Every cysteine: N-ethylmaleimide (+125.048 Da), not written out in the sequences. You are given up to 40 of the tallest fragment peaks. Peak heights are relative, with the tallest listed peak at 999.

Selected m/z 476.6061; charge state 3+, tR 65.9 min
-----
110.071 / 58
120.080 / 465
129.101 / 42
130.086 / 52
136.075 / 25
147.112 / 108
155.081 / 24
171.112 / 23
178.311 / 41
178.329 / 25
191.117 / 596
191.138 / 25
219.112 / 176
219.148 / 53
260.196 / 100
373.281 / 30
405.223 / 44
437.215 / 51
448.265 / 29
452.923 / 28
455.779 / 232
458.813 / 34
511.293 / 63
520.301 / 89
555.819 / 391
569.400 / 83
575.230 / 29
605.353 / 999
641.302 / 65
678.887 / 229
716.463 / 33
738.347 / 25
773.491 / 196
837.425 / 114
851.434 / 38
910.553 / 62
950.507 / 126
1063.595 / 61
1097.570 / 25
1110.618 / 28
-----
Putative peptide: AFVAEHGFPVIIK - almost certain
Modified residues: none
Monoisotopic mass: 1426.7973 Da
Precursor error: -0.6 ppm
Bond coverage: 11 of 12
Order not shown by the fragments: P9-V10
Peak annotations: y1 +K at 147.112; y2 +I at 260.196; y3 +I at 373.281; y5 +PV at 569.400; y6 +F at 716.463; y7 +G at 773.491; y8 +H at 910.553; y8^2+ at 455.779; y9^2+ +E at 520.301; y10 +A at 1110.618; y10^2+ at 555.819; y11^2+ +V at 605.353; y12^2+ +F at 678.887; y12^3+ at 452.923; b2 +AF at 219.112; y1-18 at 129.101; y1-17 at 130.086; y9-18^2+ at 511.293; a2 at 191.117; int(VA) at 171.112; int(VAEH) at 437.215; imm. H at 110.071; imm. F at 120.080

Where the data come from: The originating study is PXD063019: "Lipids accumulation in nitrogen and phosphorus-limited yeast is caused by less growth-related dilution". The study covers Yarrowia lipolytica and Rhodotorula toruloides. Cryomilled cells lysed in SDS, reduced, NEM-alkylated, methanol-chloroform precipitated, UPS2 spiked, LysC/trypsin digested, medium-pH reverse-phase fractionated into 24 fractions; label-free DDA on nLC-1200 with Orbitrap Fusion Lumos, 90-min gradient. Cleavage enzyme: trypsin. Tandem mass spectra were obtained by HCD.